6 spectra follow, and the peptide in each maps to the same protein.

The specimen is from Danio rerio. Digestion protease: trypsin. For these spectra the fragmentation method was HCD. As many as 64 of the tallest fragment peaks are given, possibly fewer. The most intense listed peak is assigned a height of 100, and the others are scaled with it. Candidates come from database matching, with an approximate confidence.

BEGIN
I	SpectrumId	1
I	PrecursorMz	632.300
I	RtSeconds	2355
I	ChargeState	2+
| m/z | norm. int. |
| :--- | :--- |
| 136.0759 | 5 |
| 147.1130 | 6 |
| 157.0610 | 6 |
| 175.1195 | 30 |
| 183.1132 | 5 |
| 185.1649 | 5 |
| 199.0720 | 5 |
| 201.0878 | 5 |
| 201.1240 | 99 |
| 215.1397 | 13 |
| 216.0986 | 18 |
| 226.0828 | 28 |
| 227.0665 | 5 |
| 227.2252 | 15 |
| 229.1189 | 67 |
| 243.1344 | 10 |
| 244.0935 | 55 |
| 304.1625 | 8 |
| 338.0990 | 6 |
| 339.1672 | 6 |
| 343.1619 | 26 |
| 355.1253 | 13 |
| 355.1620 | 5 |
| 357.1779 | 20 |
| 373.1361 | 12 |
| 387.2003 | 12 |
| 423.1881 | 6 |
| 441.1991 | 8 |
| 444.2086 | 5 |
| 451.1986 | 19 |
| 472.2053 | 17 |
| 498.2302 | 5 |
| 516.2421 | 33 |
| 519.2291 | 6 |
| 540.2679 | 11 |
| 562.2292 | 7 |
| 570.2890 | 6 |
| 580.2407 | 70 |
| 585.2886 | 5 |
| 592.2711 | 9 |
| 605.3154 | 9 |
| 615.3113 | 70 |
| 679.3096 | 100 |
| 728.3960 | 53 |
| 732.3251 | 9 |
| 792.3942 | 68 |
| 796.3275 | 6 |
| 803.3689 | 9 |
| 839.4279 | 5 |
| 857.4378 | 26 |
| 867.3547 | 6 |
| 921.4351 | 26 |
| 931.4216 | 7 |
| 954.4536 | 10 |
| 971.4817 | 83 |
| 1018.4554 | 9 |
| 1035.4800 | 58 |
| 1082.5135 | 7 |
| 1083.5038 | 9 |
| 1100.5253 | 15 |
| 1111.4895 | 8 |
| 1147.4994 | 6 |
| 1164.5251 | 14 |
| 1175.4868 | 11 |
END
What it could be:
- VENELVEM[Oxidation]ER: almost certain
Identified fragments:
  175.12 y1
  201.12 a2
  215.14 EL-CO internal
  216.10 EN-CO internal
  226.08 EN-H2O internal
  229.12 b2
  243.13 EL internal
  244.09 EN internal
  304.16 y2
  339.17 NEL-H2O internal
  343.16 b3
  355.13 ENE-H2O internal
  357.18 NEL internal
  373.14 ENE internal
  387.20 y3-CH4SO
  444.21 a4
  451.20 y3
  472.21 b4
  516.24 y4-CH4SO
  562.23 y4-H2O
  580.24 y4
  585.29 b5
  615.31 y5-CH4SO
  679.31 y5
  728.40 y6-CH4SO
  792.39 y6
  857.44 y7-CH4SO
  921.44 y7
  971.48 y8-CH4SO
  1018.46 y8-NH3
  1035.48 y8
  1100.53 y9-CH4SO
  1147.50 y9-NH3
  1164.53 y9

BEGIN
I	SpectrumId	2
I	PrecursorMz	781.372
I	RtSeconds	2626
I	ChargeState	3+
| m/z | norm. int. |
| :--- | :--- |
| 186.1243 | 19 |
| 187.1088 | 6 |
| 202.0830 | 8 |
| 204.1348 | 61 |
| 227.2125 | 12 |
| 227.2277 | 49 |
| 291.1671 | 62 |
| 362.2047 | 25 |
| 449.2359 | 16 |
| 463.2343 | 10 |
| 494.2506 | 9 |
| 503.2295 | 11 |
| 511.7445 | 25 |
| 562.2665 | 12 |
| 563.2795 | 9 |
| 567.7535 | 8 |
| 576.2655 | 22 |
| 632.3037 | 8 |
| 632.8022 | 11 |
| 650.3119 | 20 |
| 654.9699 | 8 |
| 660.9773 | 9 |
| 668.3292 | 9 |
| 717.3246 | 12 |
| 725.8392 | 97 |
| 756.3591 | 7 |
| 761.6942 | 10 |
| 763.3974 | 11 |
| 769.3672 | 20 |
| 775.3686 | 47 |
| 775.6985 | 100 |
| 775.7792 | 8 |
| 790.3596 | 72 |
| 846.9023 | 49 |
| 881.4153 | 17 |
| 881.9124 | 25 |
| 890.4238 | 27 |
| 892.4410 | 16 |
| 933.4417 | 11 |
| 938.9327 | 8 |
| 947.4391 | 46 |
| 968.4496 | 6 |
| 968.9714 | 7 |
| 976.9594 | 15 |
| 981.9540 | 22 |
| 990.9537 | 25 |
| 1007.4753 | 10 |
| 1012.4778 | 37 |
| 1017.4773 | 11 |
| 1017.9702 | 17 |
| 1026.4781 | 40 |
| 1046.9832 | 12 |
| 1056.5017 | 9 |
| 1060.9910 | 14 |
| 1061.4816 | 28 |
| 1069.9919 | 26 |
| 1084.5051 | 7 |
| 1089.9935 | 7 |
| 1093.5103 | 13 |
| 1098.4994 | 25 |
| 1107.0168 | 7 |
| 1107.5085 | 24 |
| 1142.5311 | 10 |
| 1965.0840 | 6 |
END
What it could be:
- RHAEQERDELADEISNSASGK: almost certain
Identified fragments:
  186.12 y2-H2O
  187.11 y2-NH3
  202.08 SN internal
  204.13 y2
  291.17 y3
  362.20 y4
  449.24 y5
  494.25 b4
  503.23 b8-NH3^2
  511.74 b8^2
  563.28 y6
  567.75 b9-NH3^2
  576.27 b9^2
  632.30 y7-H2O
  632.80 b10^2
  650.31 y7
  668.33 b11^2
  717.32 b12-NH3^2
  725.84 b12^2
  763.40 y8
  775.37 precursor-H2O^3
  775.70 precursor-NH3^3
  790.36 b13^2
  846.90 b14^2
  881.42 b15-H2O^2
  881.91 b15-NH3^2
  890.42 b15^2
  892.44 y9
  938.93 b16-NH3^2
  947.44 b16^2
  981.95 b17-H2O^2
  990.95 b17^2
  1007.48 y10
  1017.48 b18-H2O^2
  1017.97 b18-NH3^2
  1026.48 b18^2
  1060.99 b19-H2O^2
  1061.48 y11-NH3
  1069.99 b19^2
  1084.51 y20-H2O^2
  1089.99 b20-NH3^2
  1093.51 y20^2
  1098.50 b20^2

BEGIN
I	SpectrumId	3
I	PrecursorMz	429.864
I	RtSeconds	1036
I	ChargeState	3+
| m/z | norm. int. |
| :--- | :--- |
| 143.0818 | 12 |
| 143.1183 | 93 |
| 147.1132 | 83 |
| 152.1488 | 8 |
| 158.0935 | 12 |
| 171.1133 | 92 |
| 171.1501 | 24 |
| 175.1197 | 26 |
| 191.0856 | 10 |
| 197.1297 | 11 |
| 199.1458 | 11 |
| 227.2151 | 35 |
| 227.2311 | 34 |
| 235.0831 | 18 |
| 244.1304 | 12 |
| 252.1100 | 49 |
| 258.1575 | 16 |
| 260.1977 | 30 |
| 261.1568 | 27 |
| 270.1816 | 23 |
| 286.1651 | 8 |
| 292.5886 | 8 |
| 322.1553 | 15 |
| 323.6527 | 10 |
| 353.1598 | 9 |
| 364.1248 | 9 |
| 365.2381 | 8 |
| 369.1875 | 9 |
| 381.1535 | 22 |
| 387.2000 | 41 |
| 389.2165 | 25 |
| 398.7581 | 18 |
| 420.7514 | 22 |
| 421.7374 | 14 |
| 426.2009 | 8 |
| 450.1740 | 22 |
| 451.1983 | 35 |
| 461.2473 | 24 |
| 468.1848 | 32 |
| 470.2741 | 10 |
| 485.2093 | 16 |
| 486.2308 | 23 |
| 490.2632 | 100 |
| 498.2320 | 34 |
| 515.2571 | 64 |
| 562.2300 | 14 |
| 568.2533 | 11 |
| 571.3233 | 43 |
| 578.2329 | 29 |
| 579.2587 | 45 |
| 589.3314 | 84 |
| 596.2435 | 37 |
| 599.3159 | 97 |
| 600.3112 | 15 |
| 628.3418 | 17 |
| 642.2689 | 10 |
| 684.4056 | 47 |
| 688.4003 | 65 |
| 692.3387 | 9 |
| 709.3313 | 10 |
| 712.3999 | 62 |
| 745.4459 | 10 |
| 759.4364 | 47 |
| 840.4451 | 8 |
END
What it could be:
- NHESQIQEM[Oxidation]R: almost certain
Identified fragments:
  158.09 y1-NH3
  175.12 y1
  235.08 b2-NH3
  252.11 b2
  258.16 y2-CH4SO
  322.16 y2
  353.16 a3
  364.12 b3-NH3
  381.15 b3
  387.20 y3-CH4SO
  450.17 b4-H2O
  451.20 y3
  468.18 b4
  515.26 y4-CH4SO
  562.23 y4-NH3
  568.25 a5
  578.23 b5-H2O
  579.26 y4
  596.24 b5
  628.34 y5-CH4SO
  692.34 y5
  709.33 b6
Apparently also in the isolation window: VAVVTGANK [z=2] - y1 147.11, b2 171.11, y2 261.16, b3 270.18, y4 389.22, y5 490.26, y6 589.33, y7 688.40, b8 712.40, y8 759.44

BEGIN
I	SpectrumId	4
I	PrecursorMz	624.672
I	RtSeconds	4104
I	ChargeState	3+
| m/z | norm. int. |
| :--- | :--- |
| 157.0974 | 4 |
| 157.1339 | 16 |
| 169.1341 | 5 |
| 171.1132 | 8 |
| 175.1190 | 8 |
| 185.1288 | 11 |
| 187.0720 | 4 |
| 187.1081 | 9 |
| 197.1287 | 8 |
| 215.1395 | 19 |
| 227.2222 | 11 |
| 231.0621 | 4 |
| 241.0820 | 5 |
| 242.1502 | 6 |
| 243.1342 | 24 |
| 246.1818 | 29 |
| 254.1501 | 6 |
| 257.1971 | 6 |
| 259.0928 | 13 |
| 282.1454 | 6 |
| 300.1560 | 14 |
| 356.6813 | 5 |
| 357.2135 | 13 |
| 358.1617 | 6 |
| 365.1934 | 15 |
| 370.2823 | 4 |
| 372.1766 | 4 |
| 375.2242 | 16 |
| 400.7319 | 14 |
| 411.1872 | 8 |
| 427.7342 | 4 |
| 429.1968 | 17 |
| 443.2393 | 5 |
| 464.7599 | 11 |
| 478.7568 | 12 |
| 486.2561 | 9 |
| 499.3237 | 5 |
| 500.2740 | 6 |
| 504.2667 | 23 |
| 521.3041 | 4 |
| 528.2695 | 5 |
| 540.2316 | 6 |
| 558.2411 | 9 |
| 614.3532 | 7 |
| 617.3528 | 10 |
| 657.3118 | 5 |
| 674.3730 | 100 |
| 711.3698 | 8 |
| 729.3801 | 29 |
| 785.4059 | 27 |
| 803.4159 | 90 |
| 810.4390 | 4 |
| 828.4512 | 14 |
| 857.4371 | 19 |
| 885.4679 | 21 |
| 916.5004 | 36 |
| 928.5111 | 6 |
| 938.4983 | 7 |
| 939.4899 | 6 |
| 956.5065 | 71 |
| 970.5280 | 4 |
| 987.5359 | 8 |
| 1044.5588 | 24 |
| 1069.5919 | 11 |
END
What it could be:
- KKLEDDVGALEGLEEVK: almost certain
Identified fragments:
  157.10 VG internal
  157.13 AL-CO internal
  171.11 GL internal
  185.13 AL internal
  187.07 EG internal
  215.14 LE-CO internal
  231.06 DD internal
  241.08 EE-H2O internal
  242.15 GAL internal
  243.13 LE internal
  246.18 y2
  257.20 b2
  259.09 EE internal
  282.15 LEG-H2O internal
  300.16 LEG internal
  356.68 b6-NH3^2
  357.21 y3-H2O
  358.16 LED internal
  365.19 b6^2
  370.28 b3
  372.18 LEE internal
  375.22 y3
  429.20 EGLE internal
  443.24 b8^2
  478.76 b9^2
  486.26 y4-H2O
  499.32 b4
  504.27 y4
  614.35 b5
  617.35 y5
  674.37 y6
  711.37 b6-H2O
  729.38 b6
  785.41 y7-H2O
  803.42 y7
  810.44 b7-H2O
  828.45 b7
  885.47 b8
  916.50 y8
  928.51 a9
  938.50 b9-H2O
  956.51 b9
  987.54 y9
  1044.56 y10
  1069.59 b10

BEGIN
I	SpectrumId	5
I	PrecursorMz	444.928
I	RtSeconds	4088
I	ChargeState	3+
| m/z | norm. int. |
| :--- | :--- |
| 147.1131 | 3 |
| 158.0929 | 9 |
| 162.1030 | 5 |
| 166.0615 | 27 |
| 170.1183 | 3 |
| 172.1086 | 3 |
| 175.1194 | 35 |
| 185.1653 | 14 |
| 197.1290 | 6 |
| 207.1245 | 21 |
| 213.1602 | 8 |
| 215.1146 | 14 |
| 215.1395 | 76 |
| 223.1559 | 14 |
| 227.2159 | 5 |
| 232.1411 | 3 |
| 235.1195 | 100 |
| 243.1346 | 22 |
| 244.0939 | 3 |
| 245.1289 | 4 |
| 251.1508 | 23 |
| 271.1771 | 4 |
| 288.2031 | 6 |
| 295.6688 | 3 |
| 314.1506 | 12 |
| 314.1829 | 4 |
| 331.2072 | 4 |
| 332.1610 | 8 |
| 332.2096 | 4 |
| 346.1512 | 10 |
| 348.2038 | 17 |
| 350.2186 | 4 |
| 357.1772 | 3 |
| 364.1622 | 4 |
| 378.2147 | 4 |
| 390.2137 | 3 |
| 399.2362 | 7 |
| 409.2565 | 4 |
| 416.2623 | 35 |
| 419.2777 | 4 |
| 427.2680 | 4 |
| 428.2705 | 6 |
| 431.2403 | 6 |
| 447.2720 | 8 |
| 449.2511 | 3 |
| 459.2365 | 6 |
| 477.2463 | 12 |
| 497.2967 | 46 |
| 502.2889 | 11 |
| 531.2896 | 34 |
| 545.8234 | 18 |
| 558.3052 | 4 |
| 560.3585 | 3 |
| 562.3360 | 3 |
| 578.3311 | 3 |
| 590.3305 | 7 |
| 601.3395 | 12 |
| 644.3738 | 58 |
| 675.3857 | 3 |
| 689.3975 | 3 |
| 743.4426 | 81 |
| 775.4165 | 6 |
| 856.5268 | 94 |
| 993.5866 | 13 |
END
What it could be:
- LEPHLVLDQLR: almost certain
Identified fragments:
  158.09 y1-NH3
  175.12 y1
  185.17 LV-CO internal
  207.12 PH-CO internal
  213.16 LV internal
  215.14 a2
  223.16 HL-CO internal
  235.12 PH internal
  243.13 b2
  244.09 DQ internal
  251.15 HL internal
  271.18 y2-NH3
  288.20 y2
  295.67 b5^2
  346.15 EPH-H2O internal
  348.20 PHL internal
  350.22 HLV internal
  357.18 LDQ internal
  364.16 EPH internal
  399.24 y3-NH3
  416.26 y3
  447.27 PHLV internal
  449.25 a4
  459.24 b4-H2O
  477.25 b4
  497.30 y8^2
  531.29 y4
  545.82 y9^2
  560.36 PHLVL internal
  562.34 a5
  590.33 b5
  601.34 y10-H2O^2
  644.37 y5
  675.39 PHLVLD internal
  689.40 b6
  743.44 y6
  856.53 y7
  993.59 y8

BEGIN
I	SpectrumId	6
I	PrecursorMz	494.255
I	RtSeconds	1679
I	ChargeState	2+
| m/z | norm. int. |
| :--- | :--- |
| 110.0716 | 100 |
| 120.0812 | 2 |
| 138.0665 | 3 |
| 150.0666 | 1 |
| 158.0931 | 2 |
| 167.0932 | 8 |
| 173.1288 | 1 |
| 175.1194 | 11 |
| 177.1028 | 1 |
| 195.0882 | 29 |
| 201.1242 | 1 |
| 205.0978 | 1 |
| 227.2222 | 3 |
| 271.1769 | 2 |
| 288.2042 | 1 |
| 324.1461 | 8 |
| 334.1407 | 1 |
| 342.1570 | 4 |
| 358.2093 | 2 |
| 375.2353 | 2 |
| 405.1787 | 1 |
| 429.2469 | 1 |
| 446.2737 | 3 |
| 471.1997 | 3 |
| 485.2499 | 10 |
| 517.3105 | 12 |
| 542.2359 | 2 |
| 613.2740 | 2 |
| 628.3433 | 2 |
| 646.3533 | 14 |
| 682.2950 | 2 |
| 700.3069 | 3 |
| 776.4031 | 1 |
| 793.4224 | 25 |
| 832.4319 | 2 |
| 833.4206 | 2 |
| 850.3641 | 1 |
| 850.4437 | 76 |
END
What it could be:
- HGFEAASIR: almost certain
Identified fragments:
  110.07 imm(H)
  120.08 imm(F)
  158.09 y1-NH3
  167.09 a2
  173.13 SI-CO internal
  175.12 y1
  177.10 GF-CO internal
  195.09 b2
  201.12 SI internal
  205.10 GF internal
  271.18 y2-NH3
  288.20 y2
  324.15 b3-H2O
  334.14 GFE internal
  342.16 b3
  358.21 y3-NH3
  375.24 y3
  405.18 GFEA internal
  429.25 y4-NH3
  446.27 y4
  471.20 b4
  485.25 precursor-H2O^2
  517.31 y5
  542.24 b5
  613.27 b6
  628.34 y6-H2O
  646.35 y6
  682.30 b7-H2O
  700.31 b7
  776.40 y7-NH3
  793.42 y7
  832.43 y8-H2O
  833.42 y8-NH3
  850.44 y8

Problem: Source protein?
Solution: Myosin-10 isoform X1 (myh10, A0A8M3BA62).